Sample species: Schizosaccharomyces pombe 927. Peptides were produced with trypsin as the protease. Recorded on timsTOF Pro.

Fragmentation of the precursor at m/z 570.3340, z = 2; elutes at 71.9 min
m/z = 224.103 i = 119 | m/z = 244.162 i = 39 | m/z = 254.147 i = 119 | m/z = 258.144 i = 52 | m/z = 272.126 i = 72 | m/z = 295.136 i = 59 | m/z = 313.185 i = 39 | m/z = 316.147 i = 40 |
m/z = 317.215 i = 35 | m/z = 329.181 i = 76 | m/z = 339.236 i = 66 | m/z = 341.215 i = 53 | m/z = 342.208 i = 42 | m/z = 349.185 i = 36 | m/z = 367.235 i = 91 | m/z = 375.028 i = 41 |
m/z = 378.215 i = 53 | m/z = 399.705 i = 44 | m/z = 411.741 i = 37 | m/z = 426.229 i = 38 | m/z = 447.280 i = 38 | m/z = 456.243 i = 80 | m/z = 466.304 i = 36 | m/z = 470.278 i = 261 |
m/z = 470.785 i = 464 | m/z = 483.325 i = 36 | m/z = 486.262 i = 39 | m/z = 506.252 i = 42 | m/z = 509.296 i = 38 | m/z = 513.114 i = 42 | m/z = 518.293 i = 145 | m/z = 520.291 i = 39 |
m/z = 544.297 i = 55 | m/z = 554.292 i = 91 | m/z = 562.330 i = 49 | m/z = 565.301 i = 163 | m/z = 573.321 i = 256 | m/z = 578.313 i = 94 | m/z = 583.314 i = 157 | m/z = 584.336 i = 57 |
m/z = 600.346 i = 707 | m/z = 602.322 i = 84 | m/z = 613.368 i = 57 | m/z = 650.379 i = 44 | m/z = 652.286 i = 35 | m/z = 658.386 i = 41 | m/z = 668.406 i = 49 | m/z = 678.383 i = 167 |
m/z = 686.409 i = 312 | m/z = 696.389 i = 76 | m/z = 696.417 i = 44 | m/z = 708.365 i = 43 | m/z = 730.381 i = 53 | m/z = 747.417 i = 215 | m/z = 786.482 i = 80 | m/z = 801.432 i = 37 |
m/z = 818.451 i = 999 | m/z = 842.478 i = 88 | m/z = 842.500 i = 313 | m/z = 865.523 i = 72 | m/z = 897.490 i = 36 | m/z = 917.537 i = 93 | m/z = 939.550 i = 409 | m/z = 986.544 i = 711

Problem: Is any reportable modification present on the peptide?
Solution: None.

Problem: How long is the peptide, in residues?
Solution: 11 amino acid residues.

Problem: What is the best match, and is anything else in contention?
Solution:
1. SIPGVIESLPK (confident)

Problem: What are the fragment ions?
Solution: 244.16: y2 | 573.32: y5 | 686.41: y6 | 842.50: y8 | 939.55: y9 | 470.28: y9++ | 696.39: b7 | 339.24: y3-H2O | 668.41: y6-H2O | 678.38: b7-H2O | 254.15: PGV internal | 367.24: IPGV internal

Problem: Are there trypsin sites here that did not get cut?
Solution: No.